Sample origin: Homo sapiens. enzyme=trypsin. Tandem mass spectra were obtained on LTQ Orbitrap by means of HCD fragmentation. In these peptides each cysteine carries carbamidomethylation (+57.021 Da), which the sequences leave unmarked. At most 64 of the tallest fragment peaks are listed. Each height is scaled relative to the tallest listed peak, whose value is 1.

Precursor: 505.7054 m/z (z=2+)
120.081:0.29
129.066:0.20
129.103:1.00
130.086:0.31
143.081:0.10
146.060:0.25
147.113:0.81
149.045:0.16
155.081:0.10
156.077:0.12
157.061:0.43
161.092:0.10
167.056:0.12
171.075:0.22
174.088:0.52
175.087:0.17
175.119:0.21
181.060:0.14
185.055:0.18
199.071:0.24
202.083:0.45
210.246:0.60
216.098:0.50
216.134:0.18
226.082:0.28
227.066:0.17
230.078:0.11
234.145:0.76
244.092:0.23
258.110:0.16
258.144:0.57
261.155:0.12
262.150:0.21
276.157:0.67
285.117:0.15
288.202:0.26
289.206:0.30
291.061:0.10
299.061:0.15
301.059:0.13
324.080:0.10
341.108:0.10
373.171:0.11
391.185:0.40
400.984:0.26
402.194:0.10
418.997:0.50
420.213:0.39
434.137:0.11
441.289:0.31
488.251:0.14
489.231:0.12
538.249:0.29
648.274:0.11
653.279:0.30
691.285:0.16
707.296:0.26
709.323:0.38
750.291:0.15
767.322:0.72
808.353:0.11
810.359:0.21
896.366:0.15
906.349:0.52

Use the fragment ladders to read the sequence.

Precursor neutral mass is 1009.396 Da (m/z 505.7054, charge state 2+).

y ladder, starting at 19.018 for water plus a proton, read from the C-terminus:
y1 147.113: +128.095 = K
y2 276.157: +129.044 = E
y3 391.185: +115.028 = D
y4 538.249: +147.064 = F
y5 653.279: +115.030 = D
y6 767.322: +114.043 = N
y7 896.366: +129.044 = E
The gap from the last y ion to the whole peptide (MH+) is 114.04, which corresponds to N

Result: NENDFDEK, 1009.399 Da (calculated).

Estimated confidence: firm
Annotation: 129.103 y1-H2O; 147.113 y1; 767.322 y6; 276.157 y2; 258.144 y2-H2O; 216.098 a2; 391.185 y3; 130.086 y1-NH3; 653.279 y5; 538.249 y4; 120.081 immonium F; 226.082 b2-H2O; 244.092 b2; 227.066 b2-NH3; 896.366 y7; 750.291 y6-NH3; 373.171 y3-H2O; 341.108 b3-NH3